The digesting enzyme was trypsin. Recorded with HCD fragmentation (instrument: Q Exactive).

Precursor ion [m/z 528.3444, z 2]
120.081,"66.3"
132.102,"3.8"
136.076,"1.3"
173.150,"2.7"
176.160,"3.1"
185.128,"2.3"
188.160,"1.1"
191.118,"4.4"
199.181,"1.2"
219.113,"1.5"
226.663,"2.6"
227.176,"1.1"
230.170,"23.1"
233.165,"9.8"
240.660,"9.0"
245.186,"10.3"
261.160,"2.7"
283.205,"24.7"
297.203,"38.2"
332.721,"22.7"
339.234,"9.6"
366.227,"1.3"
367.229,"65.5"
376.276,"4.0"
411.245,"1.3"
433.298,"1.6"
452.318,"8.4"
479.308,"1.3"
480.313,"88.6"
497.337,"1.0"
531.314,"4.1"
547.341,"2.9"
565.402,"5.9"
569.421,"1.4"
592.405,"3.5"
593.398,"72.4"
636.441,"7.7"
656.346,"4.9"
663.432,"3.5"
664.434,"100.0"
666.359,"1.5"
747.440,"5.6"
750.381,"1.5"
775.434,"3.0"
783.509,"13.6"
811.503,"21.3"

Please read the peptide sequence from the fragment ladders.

The neutral mass is 1054.674 Da for the 2+ precursor at m/z 528.3444.

b fragments, read from the N-terminus, starting with one proton (1.007):
b1 367.229: +366.222 = H with the terminal +229.16
b2 480.313: +113.084 = L/I
b3 593.398: +113.085 = L/I
b4 664.434: +71.036 = A
b5 811.503: +147.069 = F
Delta mass, final b ion to full peptide (MH+ minus water): 226.17 = tentatively L/I + L/I

Sequence with mass gaps: [TMT6plex]-HLLAF(226.17 Da). Mass does not tell L from I, so L stands for either.

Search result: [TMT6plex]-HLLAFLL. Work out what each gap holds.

LL accounts for the 226.17 gap (calc. 226.168).
Peptide mass: 1054.674 Da (calculated).

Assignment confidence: very high
Fragment annotation:
132.102 → y1
245.186 → y2
367.229 → b1
480.313 → b2
593.398 → b3
664.434 → b4
332.721 → b4^2+
811.503 → b5
227.176 → y2-H2O
339.234 → a1
452.318 → a2
565.402 → a3
636.441 → a4
783.509 → a5
185.128 → internal LA
191.118 → internal AF-CO
219.113 → internal AF
233.165 → internal FL-CO
261.160 → internal FL
120.081 → imm F
230.170 → cleaved tag